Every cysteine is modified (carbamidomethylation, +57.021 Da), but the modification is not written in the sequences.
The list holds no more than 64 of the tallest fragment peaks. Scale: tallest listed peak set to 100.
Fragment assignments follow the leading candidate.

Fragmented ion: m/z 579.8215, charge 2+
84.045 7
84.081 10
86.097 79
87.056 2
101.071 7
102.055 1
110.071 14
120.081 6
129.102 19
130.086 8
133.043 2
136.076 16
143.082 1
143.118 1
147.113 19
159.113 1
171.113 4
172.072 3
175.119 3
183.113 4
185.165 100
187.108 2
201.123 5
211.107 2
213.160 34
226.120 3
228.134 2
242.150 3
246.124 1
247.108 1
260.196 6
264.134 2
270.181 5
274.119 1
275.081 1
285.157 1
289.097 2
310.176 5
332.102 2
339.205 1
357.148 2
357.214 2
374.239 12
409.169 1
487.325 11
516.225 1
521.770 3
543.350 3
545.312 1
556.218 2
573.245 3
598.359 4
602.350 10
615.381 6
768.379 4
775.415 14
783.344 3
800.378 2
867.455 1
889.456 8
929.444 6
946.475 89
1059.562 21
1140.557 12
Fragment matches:
mz,ion
147.113,y1 +K
260.196,y2 +L
374.239,y3 +N
487.325,y4 +L
615.381,y5 +Q
775.415,y6 +C
889.456,y7 +N
946.475,y8 +G
1059.562,y9 +L
213.160,b2 +VL
270.181,b3 +G
129.102,y1-H2O
130.086,y1-NH3
357.214,y3-NH3
598.359,y5-NH3
929.444,y8-NH3
521.770,y9-NH3^2+
768.379,b7-NH3
185.165,a2
143.118,internal LG-CO
171.113,internal LG
172.072,internal GN
228.134,internal LN
242.150,internal QL
275.081,internal NC
285.157,internal LGN
289.097,internal CQ
332.102,internal GNC
516.225,internal NCQL
84.045,imm Q-NH3
84.081,imm K-NH3
86.097,imm L/I
87.056,imm N
101.071,imm Q
133.043,imm C(cam)
Match: VLGNCQLNLK [fairly confident, 90%]
Mods: only the fixed ones
Chemical formula: C49H87N15O15S
Calculated monoisotopic mass: 1157.6227 Da
Bond coverage: 9 of 9
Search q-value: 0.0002
Order taken from the database: none

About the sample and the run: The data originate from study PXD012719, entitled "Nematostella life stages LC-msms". Organism(s): Nematostella vectensis. Digestion protease: trypsin. MS/MS acquired on Q Exactive. The software merged each recognised isotope cluster into one peak at charge 1.